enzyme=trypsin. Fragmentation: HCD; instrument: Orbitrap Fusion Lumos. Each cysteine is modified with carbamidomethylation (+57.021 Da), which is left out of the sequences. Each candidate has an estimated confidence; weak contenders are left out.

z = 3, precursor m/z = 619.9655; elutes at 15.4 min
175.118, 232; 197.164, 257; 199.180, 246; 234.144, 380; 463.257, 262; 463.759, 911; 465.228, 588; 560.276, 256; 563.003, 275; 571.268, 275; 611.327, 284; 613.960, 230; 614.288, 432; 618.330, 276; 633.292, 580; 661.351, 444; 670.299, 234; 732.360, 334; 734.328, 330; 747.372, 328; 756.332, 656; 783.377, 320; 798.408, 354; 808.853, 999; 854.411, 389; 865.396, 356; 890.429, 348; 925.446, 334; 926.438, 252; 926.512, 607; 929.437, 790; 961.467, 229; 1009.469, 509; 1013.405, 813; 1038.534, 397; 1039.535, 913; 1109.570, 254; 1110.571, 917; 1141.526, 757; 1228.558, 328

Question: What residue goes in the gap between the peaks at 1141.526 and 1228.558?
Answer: Delta = 87.032; match: serine (S) (residue mass 87.032).

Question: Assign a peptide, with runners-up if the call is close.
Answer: {"KIMEQSPDMHNAEISK": "99%"}

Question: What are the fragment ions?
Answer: 808.853 (y14++), 929.437 (b8), 1141.526 (y10), 756.332 (b13++), 661.351 (y6), 614.288 (parent-NH3+++), 234.144 (y2), 865.396 (y15++), 798.408 (y7), 734.328 (y13-H2O++), 1228.558 (y11), 571.268 (y10++), 670.299 (y12-NH3++), 613.960 (parent-H2O+++)